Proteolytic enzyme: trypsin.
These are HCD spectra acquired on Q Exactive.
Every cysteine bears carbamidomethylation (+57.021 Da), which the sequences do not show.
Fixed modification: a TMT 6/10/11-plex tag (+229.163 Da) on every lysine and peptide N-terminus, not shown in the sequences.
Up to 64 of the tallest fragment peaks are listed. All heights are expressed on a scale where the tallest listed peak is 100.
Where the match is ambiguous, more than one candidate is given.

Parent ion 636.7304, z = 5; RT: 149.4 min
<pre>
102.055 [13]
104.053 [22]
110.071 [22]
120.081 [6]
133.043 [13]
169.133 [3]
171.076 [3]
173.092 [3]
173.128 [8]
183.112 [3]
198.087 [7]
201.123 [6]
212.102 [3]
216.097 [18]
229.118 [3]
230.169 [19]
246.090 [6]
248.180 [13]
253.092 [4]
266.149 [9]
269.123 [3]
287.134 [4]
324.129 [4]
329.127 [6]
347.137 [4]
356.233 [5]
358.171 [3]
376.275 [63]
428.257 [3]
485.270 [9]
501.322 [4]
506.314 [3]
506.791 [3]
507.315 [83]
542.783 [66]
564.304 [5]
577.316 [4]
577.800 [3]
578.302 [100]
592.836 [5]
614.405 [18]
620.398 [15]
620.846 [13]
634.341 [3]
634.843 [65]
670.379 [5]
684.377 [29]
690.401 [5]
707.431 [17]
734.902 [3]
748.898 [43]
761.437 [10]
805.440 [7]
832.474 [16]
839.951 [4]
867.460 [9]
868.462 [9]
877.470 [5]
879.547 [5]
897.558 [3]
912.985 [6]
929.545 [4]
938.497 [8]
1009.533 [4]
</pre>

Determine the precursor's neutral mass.
Subtract 1.00728 from the m/z and multiply the result by 5: 3178.616 Da.

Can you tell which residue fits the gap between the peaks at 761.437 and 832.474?
The spacing comes out at 71.037. That corresponds to alanine (A), residue mass 71.037.

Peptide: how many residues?
It has 26 residues.

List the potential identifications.
* FEALAAHDALVELSGAMNTAACSLMK: 0.99

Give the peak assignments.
{"102.06": "imm(E)", "104.05": "imm(M)", "110.07": "imm(H)", "120.08": "imm(F)", "133.04": "imm(C(cam))", "173.09": "internal TA", "173.13": "internal LS-CO", "183.11": "internal LS-H2O", "198.09": "internal NT-H2O", "201.12": "internal LS", "216.10": "internal NT", "229.12": "internal VE", "230.17": "intact tag", "246.09": "internal MN", "253.09": "internal HD", "269.12": "internal NTA-H2O", "287.13": "internal NTA", "324.13": "internal AHD", "329.13": "internal MNT-H2O", "347.14": "internal MNT", "358.17": "internal NTAA", "376.28": "y1", "485.27": "b7^2", "507.32": "y2", "542.78": "b8^2", "577.32": "b3", "578.30": "b9^2", "620.40": "y3", "634.84": "b10^2", "684.38": "b11^2", "690.40": "b4", "707.43": "y4", "748.90": "b12^2", "761.44": "b5", "805.44": "b13^2", "832.47": "b6", "839.95": "b14-H2O^2", "867.46": "y5", "868.46": "b15-H2O^2", "877.47": "b15^2", "912.99": "b16^2", "938.50": "y6", "1009.53": "y7"}